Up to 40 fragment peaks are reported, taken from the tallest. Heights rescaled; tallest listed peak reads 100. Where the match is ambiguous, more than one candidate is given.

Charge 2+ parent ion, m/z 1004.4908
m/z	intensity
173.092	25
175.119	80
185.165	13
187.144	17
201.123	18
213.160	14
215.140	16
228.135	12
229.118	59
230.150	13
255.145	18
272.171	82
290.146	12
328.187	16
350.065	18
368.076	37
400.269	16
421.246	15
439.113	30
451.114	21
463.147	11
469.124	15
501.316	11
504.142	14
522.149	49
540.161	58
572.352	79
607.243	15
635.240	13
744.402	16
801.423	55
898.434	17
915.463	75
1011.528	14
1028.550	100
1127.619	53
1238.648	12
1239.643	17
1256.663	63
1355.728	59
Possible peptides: {"ATC(triox)DTIVEVLNGGDATKPR": "strong, 85%"}
Modifications: trioxidation on C3
Theoretical neutral mass: 2006.9579 Da
Precursor mass error: +4.6 ppm
Matched intensity: 93%
Bond coverage: 15 of 18
Peaks accounted for:
m/z 175.119: y1
m/z 272.171: y2
m/z 400.269: y3
m/z 501.316: y4
m/z 572.352: y5
m/z 744.402: y7
m/z 801.423: y8
m/z 915.463: y9
m/z 1028.550: y10
m/z 1127.619: y11
m/z 1256.663: y12
m/z 1355.728: y13
m/z 173.092: b2
m/z 439.113: b4
m/z 540.161: b5
m/z 255.145: y2-NH3
m/z 898.434: y9-NH3
m/z 1011.528: y10-NH3
m/z 1238.648: y12-H2O
m/z 1239.643: y12-NH3
m/z 522.149: b5-H2O
m/z 635.240: b6-H2O
m/z 185.165: internal IV-CO
m/z 187.144: internal TI-CO
m/z 201.123: internal VE-CO
m/z 213.160: internal IV
m/z 215.140: internal TI
m/z 228.135: internal LN
m/z 229.118: internal VE
m/z 230.150: internal TK
m/z 328.187: internal VEV
m/z 350.065: internal TC(triox)D-H2O
m/z 368.076: internal TC(triox)D
m/z 469.124: internal TC(triox)DT

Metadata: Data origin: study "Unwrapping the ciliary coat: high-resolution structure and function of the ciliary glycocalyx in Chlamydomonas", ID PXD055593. Origin (species): Chlamydomonas reinhardtii. Sample details: strain: M32; genotype: wild type; material: isolated cilia. enzyme=trypsin. Acquisition: HCD on Q Exactive HF.